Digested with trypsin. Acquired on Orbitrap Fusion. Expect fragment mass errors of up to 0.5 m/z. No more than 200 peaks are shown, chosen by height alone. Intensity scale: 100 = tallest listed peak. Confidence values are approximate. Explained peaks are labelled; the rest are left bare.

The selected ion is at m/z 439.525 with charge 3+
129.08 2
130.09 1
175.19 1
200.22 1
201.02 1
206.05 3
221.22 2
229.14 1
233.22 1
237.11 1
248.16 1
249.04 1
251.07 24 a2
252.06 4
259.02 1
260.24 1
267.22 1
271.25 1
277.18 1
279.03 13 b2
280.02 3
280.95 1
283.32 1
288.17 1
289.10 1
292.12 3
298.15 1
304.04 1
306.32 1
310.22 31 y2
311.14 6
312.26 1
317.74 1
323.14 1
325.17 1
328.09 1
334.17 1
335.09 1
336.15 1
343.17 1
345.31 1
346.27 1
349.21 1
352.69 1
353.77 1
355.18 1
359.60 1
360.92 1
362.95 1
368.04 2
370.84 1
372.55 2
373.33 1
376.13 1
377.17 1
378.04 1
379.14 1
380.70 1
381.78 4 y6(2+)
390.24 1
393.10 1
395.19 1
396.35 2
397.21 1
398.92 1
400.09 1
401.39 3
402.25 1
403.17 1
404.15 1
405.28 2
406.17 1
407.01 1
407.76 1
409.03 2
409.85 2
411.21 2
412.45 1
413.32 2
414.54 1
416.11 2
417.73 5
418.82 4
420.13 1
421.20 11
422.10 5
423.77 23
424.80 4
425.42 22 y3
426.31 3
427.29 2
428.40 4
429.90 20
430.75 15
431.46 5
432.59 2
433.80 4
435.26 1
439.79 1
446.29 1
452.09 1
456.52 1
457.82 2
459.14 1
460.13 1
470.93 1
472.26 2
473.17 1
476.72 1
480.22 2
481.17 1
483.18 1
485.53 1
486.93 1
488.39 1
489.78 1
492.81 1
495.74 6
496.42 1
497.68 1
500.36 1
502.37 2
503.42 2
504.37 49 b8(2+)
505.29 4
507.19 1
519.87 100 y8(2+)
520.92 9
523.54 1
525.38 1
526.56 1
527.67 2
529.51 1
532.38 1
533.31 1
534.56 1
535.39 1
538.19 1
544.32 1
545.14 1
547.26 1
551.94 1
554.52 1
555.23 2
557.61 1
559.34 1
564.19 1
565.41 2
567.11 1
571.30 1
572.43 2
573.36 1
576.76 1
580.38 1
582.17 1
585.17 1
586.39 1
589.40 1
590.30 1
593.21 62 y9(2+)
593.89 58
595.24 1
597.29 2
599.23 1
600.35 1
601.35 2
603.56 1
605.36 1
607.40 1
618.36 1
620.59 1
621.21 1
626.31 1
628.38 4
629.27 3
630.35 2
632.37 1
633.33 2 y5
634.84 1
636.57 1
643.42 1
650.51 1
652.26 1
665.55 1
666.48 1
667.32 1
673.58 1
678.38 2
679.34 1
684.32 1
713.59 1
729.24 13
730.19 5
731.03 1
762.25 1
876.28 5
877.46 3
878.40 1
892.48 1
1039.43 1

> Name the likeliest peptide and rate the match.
{"MFFEEHADYK": "99%"}

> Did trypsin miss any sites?
None.

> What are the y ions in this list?
y2, y3, y5, y6, y8 and y9.

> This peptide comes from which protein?
Ferredoxin--NADP reductase, chloroplastic (KP509_04G111900, A0A8T2V472), residues 248 to 257.

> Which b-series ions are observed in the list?
b2 and b8.